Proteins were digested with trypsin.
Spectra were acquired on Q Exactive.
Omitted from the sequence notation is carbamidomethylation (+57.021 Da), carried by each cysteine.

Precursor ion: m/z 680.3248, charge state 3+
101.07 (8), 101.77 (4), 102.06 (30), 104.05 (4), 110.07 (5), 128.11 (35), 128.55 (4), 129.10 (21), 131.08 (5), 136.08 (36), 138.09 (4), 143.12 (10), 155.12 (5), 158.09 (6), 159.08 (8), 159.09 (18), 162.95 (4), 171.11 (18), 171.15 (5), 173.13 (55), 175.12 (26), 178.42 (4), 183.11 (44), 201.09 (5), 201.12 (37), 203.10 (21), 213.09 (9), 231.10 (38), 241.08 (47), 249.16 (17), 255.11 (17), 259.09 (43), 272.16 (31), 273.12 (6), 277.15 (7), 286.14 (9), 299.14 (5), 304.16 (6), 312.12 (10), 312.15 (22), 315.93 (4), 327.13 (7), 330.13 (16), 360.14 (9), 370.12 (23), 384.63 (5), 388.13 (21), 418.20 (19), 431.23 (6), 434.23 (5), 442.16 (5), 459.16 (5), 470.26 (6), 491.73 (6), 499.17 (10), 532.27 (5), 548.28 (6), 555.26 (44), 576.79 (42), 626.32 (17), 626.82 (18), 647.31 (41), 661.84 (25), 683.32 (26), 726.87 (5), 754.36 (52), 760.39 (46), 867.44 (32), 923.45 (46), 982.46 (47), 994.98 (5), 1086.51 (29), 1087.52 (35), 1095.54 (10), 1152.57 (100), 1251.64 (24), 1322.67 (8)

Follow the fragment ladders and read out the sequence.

Precursor m/z 680.3248 at 3+ works out to 2037.953 Da neutral mass.

y ions, from the C-terminus, starting at water plus a proton (19.018):
y1 175.12: +156.10 = R
y2 304.16: +129.04 = E
y3 418.20: +114.04 = N
y4 555.26: +137.06 = H
y5 683.32: +128.06 = Q
y6 754.36: +71.04 = A
y7 867.44: +113.08 = L/I
y8 982.46: +115.02 = D
y9 1095.54: +113.08 = L/I
y10 1152.57: +57.03 = G
y11 1251.64: +99.07 = V
y12 1322.67: +71.03 = A
Beyond the last y ion, up to the whole peptide (MH+): 716.29 = a stretch that the mass alone does not identify

Putting the steps together: [gap 716.29]AVGLDLAQHNER. This is not a full sequence. I and L are not distinguished.

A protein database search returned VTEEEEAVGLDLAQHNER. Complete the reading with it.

Gap 716.29 -> VTEEEE (716.286)
Whole peptide: calculated 2037.960 Da, measured 2037.953.

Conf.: almost certain, 99%
Identified fragments: 101.07 [imm. Q]; 102.06 [imm. E]; 110.07 [imm. H]; 143.12 [AV-CO internal]; 158.09 [y1-NH3]; 171.11 [AV internal]; 173.13 [a2]; 175.12 [y1]; 183.11 [b2-H2O]; 201.09 [EA internal]; 201.12 [b2]; 203.10 [TE-CO internal]; 213.09 [TE-H2O internal]; 231.10 [TE internal]; 241.08 [EE-H2O internal]; 259.09 [EE internal]; 286.14 [GLD internal]; 304.16 [y2]; 312.12 [EEA-H2O internal]; 312.15 [b3-H2O]; 330.13 [EEA internal]; 360.14 [TEE internal]; 370.12 [EEE-H2O internal]; 388.13 [EEE internal]; 418.20 [y3]; 434.23 [y7^2]; 491.73 [y8^2]; 548.28 [y9^2]; 555.26 [y4]; 576.79 [y10^2]; 626.32 [y11^2]; 626.82 [y11^2 iso1]; 661.84 [y12^2]; 683.32 [y5]; 754.36 [y6]; 867.44 [y7]; 982.46 [y8]; 1095.54 [y9]; 1152.57 [y10]; 1251.64 [y11]; 1322.67 [y12]